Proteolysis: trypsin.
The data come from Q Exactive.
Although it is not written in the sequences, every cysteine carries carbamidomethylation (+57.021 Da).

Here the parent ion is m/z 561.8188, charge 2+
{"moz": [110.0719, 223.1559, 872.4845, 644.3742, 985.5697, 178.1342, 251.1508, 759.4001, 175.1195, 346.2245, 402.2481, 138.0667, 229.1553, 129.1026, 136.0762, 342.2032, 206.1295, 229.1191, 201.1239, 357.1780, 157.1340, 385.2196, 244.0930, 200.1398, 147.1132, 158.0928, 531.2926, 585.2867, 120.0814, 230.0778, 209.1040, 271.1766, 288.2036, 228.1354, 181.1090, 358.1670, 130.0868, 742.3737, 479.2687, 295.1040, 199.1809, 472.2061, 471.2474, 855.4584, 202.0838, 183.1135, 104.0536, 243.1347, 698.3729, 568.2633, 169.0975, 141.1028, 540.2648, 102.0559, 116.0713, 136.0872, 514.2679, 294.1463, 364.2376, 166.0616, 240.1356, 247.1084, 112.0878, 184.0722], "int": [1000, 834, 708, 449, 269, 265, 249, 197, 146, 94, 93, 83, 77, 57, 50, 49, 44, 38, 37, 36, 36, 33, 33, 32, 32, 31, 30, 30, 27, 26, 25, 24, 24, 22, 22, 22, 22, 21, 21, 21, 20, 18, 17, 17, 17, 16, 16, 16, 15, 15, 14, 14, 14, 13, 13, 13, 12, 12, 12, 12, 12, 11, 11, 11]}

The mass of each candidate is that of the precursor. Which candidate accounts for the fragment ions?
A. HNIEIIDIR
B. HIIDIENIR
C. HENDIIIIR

(B)

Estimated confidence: near certain
Identified fragments:
| m/z | ion |
|---|---|
| 110.0719 | Imm-H |
| 223.1559 | a2 |
| 872.4845 | y7 |
| 644.3742 | y5 |
| 985.5697 | y8 |
| 251.1508 | b2 |
| 759.4001 | y6 |
| 175.1195 | y1 |
| 346.2245 | b3-H2O |
| 402.2481 | y3 |
| 342.2032 | internal IID |
| 229.1191 | internal ID |
| 201.1239 | internal ID-CO |
| 357.1780 | internal IEN |
| 385.2196 | y3-NH3 |
| 244.0930 | internal EN |
| 200.1398 | internal NI-CO |
| 158.0928 | y1-NH3 |
| 531.2926 | y4 |
| 271.1766 | y2-NH3 |
| 288.2036 | y2 |
| 228.1354 | internal NI |
| 742.3737 | y6-NH3 |
| 479.2687 | b4 |
| 472.2061 | internal DIEN |
| 471.2474 | internal IDIE |
| 855.4584 | y7-NH3 |
| 243.1347 | internal IE |
| 102.0559 | Imm-E |
| 514.2679 | y4-NH3 |
| 364.2376 | b3 |
| 240.1356 | b4++ |
| 112.0878 | Imm-R-NH3 |